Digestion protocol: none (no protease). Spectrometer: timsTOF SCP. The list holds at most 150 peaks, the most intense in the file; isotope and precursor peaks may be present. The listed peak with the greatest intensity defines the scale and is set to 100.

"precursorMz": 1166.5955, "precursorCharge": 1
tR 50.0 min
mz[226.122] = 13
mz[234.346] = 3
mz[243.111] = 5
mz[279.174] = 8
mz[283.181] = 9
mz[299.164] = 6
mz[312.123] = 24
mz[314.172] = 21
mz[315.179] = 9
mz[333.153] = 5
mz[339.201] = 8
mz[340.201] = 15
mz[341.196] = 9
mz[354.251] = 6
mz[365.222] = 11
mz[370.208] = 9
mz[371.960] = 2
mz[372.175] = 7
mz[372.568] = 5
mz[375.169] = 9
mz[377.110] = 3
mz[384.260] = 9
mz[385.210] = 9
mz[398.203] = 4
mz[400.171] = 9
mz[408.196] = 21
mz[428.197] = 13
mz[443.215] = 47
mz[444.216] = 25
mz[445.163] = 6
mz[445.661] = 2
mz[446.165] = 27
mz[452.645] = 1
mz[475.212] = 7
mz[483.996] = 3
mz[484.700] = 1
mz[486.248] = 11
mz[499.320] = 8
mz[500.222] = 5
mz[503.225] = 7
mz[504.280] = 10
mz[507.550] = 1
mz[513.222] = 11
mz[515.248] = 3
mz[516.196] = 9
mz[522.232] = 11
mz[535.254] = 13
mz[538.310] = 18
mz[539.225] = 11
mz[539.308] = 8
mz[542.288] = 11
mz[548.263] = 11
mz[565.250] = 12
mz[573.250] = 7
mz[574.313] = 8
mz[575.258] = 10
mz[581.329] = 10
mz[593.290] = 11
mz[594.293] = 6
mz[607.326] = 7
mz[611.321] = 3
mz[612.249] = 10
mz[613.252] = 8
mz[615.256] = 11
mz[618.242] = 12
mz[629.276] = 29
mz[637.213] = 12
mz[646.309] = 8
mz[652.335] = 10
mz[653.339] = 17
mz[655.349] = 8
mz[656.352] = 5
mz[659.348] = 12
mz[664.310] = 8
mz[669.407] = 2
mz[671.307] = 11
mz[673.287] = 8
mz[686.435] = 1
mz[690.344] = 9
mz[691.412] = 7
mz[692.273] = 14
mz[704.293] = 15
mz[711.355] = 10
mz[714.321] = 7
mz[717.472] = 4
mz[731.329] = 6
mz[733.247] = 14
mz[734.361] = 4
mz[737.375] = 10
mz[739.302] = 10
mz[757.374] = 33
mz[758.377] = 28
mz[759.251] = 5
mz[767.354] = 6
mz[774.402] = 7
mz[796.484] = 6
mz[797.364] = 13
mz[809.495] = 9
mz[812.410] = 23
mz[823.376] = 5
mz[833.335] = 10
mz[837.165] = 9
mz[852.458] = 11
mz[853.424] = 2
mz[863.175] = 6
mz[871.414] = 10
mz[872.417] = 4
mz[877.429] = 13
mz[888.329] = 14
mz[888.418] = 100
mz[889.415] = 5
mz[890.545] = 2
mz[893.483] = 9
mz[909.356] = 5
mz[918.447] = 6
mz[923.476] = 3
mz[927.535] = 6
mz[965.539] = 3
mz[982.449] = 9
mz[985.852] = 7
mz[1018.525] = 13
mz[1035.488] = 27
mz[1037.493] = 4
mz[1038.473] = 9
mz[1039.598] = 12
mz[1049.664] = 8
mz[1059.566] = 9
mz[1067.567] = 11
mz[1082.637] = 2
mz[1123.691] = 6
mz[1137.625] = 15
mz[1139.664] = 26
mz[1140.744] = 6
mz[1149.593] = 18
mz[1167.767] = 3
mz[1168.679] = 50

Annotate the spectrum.
b8+ = 888.42; b4+ = 443.22; b7+ = 757.37; b6+ = 629.28; b7+ iso1 = 758.38; b9+ = 1035.49; internal EADK = 444.22; b3+ = 314.17; y4+ = 538.31; y5+ = 653.34; internal DKM = 375.17; y8+ = 982.45; b3+ iso1 = 315.18; y4+ iso1 = 539.31; y2+ = 279.17; internal LEE = 372.18; internal EEAD = 445.16; b8+ iso1 = 889.42; y7+ = 853.42

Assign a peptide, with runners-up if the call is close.
ALEEADKMFL
Conf.: 99%

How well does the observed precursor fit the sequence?
Against the calculated m/z of 1166.5762, the error is +16.6 ppm.